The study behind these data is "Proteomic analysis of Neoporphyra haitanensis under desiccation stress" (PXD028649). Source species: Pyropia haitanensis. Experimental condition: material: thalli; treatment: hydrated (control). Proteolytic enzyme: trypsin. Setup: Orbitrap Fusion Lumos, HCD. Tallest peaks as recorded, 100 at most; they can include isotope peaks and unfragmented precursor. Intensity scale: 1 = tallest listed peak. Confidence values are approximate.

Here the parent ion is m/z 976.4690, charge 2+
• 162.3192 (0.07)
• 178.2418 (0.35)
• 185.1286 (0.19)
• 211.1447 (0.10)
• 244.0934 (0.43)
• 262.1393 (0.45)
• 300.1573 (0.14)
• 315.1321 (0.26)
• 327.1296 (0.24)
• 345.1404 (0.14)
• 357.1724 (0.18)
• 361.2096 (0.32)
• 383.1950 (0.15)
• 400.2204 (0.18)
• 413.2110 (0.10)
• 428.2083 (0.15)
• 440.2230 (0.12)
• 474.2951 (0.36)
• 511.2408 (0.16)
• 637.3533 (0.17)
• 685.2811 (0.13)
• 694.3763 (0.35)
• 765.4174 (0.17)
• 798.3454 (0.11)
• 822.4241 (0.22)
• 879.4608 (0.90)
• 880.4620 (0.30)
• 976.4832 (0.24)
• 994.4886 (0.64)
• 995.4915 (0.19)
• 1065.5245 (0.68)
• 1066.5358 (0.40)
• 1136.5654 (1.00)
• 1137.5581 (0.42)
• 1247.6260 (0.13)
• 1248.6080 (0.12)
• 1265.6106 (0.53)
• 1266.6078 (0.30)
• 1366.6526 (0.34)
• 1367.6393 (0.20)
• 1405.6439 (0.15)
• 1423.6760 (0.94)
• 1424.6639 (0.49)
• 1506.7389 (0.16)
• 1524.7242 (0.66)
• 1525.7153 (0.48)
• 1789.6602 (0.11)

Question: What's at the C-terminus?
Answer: Lysine, symbol K.

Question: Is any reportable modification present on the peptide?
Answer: The answer is no.

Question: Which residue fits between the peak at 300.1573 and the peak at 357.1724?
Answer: The gap amounts to 57.0151; the matching residue is glycine (G) at residue mass 57.0215.

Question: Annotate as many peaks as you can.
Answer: 262.1393 = y2 +DK; 361.2096 = y3 +V; 474.2951 = y4 +L; 637.3533 = y5 +Y; 694.3763 = y6 +G; 765.4174 = y7 +A; 879.4608 = y9 +GG; 994.4886 = y10 +D; 1065.5245 = y11 +A; 1136.5654 = y12 +A; 1265.6106 = y13 +E; 1366.6526 = y14 +T; 1423.6760 = y15 +G; 1524.7242 = y16 +T; 185.1286 = b2 +LA; 300.1573 = b3 +D; 357.1724 = b4 +G; 428.2083 = b5 +A; 1405.6439 = y15-H2O; 400.2204 = a5; 244.0934 = int(ADG); 315.1321 = int(ADGA); 345.1404 = int(DGAT); 880.4620 = y9 M+1; 995.4915 = y10 M+1; 1066.5358 = y11 M+1; 1266.6078 = y13 M+1; 1525.7153 = y16 M+1

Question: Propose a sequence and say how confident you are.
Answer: LADGATGTEAADGGAGYLVDK, probability 0.99

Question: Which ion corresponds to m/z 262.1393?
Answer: m/z 262.1393 is due to y2, that is, the last 2 residues (DK), charge 1+.

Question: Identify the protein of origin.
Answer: Uncharacterized protein (I4F81_006962, A0ACC3C373, Pyropia yezoensis), residues 280 to 300.

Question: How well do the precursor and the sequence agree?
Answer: Calculated m/z: 976.4658; error: +3.3 ppm.